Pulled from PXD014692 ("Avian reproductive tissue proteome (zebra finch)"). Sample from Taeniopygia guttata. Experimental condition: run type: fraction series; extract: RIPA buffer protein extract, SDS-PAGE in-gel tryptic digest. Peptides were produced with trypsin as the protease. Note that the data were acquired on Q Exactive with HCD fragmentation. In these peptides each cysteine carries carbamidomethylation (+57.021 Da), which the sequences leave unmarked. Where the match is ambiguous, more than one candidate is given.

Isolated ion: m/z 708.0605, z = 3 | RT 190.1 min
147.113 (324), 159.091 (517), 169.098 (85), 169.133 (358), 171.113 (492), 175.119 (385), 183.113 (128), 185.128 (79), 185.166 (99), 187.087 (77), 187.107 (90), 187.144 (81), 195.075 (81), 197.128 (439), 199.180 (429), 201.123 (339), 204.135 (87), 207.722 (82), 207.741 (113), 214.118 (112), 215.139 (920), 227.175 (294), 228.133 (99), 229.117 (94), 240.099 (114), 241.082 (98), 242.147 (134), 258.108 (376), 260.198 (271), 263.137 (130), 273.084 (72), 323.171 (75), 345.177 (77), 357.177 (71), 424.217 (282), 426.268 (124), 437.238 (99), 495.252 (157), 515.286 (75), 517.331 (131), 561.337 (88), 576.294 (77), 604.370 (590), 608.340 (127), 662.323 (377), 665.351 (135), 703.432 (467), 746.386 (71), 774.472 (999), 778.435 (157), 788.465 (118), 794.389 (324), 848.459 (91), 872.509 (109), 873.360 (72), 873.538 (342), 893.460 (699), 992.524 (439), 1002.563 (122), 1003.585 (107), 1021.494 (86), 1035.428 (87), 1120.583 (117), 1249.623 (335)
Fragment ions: y1 +K (147.113), y2 +L (260.198), y5 +SAV (517.331), y6 +S (604.370), y7 +V (703.432), y8 +A (774.472), y9 +V (873.538), b2 +VP (197.128), b6 (665.351), b7 +L (778.435), b8 +D (893.460), b9 +V (992.524), b10 +Q (1120.583), b11 +E (1249.623), a2 (169.133), int VS-H2O (169.098), int VA (171.113), int VS (187.107), int LD-CO (201.123), int VQ (228.133), int LD (229.117), int QE-H2O (240.099), int QE (258.108), int AVSS (345.177), int VQE (357.177), int PPLE (437.238)
Possible identities:
1. VPPLEELDVQEVAVSSAVLK	99%
Elemental formula: C95H160N22O32
Share of listed intensity explained: 54%
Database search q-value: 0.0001